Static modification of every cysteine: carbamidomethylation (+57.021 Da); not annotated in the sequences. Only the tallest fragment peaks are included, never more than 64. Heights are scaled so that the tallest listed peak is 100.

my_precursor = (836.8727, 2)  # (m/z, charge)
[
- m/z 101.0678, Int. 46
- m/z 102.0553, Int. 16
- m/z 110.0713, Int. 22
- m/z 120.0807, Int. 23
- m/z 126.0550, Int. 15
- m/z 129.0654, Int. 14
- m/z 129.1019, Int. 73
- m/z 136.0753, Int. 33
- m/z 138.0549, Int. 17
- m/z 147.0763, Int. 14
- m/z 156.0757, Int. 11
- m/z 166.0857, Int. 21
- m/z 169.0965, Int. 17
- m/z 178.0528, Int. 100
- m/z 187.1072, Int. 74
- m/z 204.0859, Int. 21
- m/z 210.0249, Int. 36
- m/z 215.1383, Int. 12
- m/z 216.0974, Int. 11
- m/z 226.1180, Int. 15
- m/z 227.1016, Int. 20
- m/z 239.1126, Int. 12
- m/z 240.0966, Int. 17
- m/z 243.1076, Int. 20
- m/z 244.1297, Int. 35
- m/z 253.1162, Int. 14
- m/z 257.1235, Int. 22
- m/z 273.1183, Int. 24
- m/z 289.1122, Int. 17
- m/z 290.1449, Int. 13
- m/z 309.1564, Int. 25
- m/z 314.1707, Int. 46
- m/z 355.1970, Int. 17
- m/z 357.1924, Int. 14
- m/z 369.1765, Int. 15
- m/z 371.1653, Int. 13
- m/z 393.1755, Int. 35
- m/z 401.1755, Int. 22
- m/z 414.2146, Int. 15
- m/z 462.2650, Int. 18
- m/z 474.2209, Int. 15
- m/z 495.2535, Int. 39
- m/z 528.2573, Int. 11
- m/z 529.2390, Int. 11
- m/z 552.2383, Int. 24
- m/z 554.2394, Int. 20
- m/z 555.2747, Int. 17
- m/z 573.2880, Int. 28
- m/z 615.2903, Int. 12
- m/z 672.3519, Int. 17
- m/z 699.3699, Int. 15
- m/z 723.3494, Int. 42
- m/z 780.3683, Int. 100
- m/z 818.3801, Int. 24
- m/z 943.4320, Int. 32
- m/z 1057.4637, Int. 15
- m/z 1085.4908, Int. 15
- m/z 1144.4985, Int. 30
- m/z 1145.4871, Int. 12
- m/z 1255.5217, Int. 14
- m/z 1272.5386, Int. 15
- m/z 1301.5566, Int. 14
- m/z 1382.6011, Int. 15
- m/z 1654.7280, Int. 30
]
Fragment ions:
120.0807  imm(F)
136.0753  imm(Y)
166.0857  y1
253.1162  y2
273.1183  b3
357.1924  int PMK
401.1755  b4
414.2146  int GPMK
495.2535  y5
529.2390  b5
723.3494  y7
780.3683  y8
943.4320  y9
1057.4637  y10
1144.4985  y11
1255.5217  y12-NH3
1382.6011  y13-H2O
Ranked matches:
- SGQQQSNYGPMKGGSF, confident
Monoisotopic mass: 1671.7311 Da
Error: -0.2 ppm
Explained intensity: 29%
Bond coverage: 10 of 15
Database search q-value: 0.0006
Observed mass: 1671.731 Da

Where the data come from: The sample analysed here came from Mus musculus. The peptides were measured without protease digestion. Instrument for these spectra: Q Exactive.